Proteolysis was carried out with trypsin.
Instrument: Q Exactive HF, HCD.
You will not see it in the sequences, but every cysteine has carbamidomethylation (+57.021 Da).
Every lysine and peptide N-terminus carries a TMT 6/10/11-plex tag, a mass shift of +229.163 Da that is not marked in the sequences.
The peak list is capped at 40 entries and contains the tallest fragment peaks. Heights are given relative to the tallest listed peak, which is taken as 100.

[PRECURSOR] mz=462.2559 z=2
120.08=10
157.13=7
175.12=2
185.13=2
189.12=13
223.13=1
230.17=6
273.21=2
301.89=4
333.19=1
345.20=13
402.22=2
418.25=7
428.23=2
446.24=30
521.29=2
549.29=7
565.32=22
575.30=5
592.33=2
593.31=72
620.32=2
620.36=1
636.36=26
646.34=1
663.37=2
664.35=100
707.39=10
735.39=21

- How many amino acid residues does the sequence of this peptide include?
  Its length is 7 residues.

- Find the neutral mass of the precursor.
  922.497 Da, obtained as 2 × (m/z − 1.00728).

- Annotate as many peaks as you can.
  189.12: y2 | 345.20: b1 | 446.24: b2 | 593.31: b3 | 664.35: b4 | 735.39: b5 | 428.23: b2-H2O | 575.30: b3-H2O | 646.34: b4-H2O | 418.25: a2 | 565.32: a3 | 636.36: a4 | 707.39: a5 | 157.13: internal AL-CO | 185.13: internal AL | 120.08: imm F | 230.17: tag ion

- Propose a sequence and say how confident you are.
  1) DTFAALG - 95%

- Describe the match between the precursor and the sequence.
  Expected m/z 462.2554; deviation +1.0 ppm.

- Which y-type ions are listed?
  y2.

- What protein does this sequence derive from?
  Myosin regulatory light chain 2, ventricular/cardiac muscle isoform (Myl2, P51667), residues 51 to 57; number of other genes with the same peptide: 1.

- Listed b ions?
  b1, b2, b3, b4 and b5.